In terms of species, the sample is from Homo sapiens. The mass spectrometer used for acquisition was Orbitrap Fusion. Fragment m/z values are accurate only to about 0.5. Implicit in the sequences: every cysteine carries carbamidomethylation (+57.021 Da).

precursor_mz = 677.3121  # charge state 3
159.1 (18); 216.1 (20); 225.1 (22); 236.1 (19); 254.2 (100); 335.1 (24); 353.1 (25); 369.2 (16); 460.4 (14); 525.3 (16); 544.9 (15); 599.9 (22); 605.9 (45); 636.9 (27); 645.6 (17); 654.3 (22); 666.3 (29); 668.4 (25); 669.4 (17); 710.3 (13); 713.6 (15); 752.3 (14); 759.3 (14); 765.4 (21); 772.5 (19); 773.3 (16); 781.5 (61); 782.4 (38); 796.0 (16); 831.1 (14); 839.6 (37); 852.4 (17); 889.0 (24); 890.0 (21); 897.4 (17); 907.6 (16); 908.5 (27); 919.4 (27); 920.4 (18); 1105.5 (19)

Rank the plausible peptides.
SQHSSSSSHWHQEGVDVK[Label:13C(6)15N(2)]
Posterior probability: 99%

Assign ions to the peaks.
{"254.2": "y2 +VK[Label:13C(6)15N(2)]", "369.2": "y3 +D", "525.3": "y5 +GV", "654.3": "y6 +E", "782.4": "y7 +Q", "919.4": "y8 +H", "460.4": "y8^2", "1105.5": "y9 +W", "752.3": "y13^2", "796.0": "y14^2 +S", "839.6": "y15^2 +S", "605.9": "y16^3 +H", "216.1": "b2 +SQ", "353.1": "b3 +H", "781.5": "b14^2", "889.0": "b16^2 +VD", "236.1": "y2-H2O", "765.4": "y7-NH3", "335.1": "b3-H2O", "159.1": "W immonium", "920.4": "y8+i"}

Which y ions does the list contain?
y2, y3, y5, y6, y7, y8, y9, y13, y14, y15 and y16.

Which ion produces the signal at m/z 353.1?
m/z 353.1, ion b3, the first 3 residues (SQH), charge 1+.